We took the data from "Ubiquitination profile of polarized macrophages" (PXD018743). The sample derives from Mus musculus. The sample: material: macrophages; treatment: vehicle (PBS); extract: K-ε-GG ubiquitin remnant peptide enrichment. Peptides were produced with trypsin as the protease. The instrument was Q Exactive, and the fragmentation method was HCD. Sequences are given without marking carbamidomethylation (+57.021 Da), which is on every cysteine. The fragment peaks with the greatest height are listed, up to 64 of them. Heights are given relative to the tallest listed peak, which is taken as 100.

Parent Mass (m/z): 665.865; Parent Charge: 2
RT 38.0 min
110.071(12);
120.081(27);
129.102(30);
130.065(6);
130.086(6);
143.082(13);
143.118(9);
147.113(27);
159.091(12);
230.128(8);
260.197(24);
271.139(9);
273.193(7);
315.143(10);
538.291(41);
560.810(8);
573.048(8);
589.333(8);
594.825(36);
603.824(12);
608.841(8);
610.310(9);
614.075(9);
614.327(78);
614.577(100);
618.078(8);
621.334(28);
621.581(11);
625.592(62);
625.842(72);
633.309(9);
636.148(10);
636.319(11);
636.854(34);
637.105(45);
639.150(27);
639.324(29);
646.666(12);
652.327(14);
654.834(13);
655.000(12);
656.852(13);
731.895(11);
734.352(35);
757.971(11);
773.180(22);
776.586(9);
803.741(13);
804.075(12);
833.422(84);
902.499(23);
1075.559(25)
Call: AALK[+114.0429]VEESELK (confidence 99%)
Formula: C57H99N15O21; Monoisotopic mass: 1329.7140 Da; Intensity explained: 31%; Bond coverage: 6 of 10; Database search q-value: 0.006; Protein: Ferroportin (Slc40a1, Q9JHI9); Species: Mus musculus; Residues the ladder does not order: E6-E9
Interpreted peaks:
129.102 → y1-H2O
130.086 → y1-NH3
143.082 → b2
147.113 → y1
260.197 → y2
538.291 → y8²⁺
594.825 → y9²⁺
621.334 → y10-H2O²⁺
656.852 → precursor-H2O²⁺
734.352 → y6
833.422 → y7
1075.559 → y8